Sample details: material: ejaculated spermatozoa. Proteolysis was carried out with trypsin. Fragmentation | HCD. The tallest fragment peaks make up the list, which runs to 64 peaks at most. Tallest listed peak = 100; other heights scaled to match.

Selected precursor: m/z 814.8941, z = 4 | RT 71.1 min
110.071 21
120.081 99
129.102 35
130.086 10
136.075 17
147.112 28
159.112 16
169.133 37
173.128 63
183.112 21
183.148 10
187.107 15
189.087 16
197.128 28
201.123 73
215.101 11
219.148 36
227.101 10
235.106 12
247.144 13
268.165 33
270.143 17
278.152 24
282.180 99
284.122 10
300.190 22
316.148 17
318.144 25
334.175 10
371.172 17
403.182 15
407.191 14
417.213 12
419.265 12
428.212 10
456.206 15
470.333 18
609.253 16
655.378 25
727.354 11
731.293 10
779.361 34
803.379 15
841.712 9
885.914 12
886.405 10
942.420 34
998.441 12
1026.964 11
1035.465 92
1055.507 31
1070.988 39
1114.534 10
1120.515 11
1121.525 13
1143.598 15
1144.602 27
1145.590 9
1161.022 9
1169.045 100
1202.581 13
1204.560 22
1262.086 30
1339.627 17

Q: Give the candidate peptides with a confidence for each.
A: LSVFSTVDAPVAPSDKGMDHFLYGLSDEMK
Certainty: 99%

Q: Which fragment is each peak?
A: imm. H at 110.071, imm. F at 120.081, y1-H2O at 129.102, y1-NH3 at 130.086, imm. Y at 136.075, y1 at 147.112, internal SV-CO at 159.112, internal PV-CO at 169.133, a2 at 173.128, b2-H2O at 183.112, internal SV at 187.107, internal ST at 189.087, internal PV at 197.128, b2 at 201.123, internal VD at 215.101, internal VF-CO at 219.148, internal FS at 235.106, internal VF at 247.144, internal APV at 268.165, y2 at 278.152, b3-H2O at 282.180, internal DAP at 284.122, b3 at 300.190, internal TVD at 316.148, internal SVF at 334.175, internal STVD at 403.182, y3 at 407.191, internal PSDK at 428.212, y5 at 609.253, y7 at 779.361, y22+++ at 803.379, y23+++ at 841.712, y15++ at 885.914, y8 at 942.420, y18-NH3++ at 1026.964, y18++ at 1035.465, y9 at 1055.507, y19++ at 1070.988, y20++ at 1120.515, y21++ at 1169.045, y10 at 1202.581, y22++ at 1204.560, y23++ at 1262.086, y11 at 1339.627